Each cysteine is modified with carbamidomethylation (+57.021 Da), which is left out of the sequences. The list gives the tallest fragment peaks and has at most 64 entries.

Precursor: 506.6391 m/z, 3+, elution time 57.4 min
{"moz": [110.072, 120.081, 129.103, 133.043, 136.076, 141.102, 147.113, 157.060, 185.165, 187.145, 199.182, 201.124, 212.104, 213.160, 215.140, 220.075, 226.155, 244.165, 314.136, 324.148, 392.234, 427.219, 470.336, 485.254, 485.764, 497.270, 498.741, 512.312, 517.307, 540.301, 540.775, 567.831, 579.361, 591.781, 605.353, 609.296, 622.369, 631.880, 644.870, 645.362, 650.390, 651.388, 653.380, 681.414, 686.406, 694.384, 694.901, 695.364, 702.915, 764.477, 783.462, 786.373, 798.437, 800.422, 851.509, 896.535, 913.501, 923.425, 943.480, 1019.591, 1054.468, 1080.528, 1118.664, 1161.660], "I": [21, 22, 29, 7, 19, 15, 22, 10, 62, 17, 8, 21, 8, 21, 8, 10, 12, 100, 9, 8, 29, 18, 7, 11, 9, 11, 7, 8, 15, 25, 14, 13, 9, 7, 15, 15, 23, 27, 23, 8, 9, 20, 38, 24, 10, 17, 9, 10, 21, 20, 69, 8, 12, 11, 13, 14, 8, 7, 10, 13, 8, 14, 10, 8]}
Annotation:
* 147.113 = y1+ +K
* 244.165 = y2+ +P
* 470.336 = y4+ +LL
* 686.406 = y6+ +TD
* 783.462 = y7+ +P
* 392.234 = y7++
* 517.307 = y9++ +HL
* 567.831 = y10++ +T
* 653.380 = y11++ +K(carb)
* 702.915 = y12++ +V
* 213.160 = b2+ +IV
* 622.369 = b5+ +K(carb)TH
* 1161.660 = b10+
* 129.103 = y1-H2O+
* 226.155 = y2-H2O+
* 644.870 = y11-NH3++
* 185.165 = a2+
* 314.136 = PTD internal
* 427.219 = LPTD internal
* 540.301 = PTDLL internal
* 110.072 = imm. H
Assignment: IVK(carb)THLPTDLLPK (probable)
Modified residues: carbamylation on K3
Elemental formula: C70H120N18O19
Theoretical neutral mass: 1516.8977 Da
Mass error: -1.5 ppm
Explained intensity: 52%
Bonds covered: 11 of 12
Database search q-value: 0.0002
From protein: Sulfotransferase 1B1 (SULT1B1, O43704)
Location: 105-117
Species: Homo sapiens
Precursor neutral mass: 1516.895 Da
Order taken from the database: T8-D9

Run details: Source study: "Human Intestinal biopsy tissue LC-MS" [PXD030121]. Species of origin: Homo sapiens. Conditions of this sample: material: colon biopsy tissue; clinical group: severe ulcerative colitis; treatment: none (no infliximab history). The sample was digested using trypsin. Spectra from Orbitrap Exploris 480, fragmentation method HCD.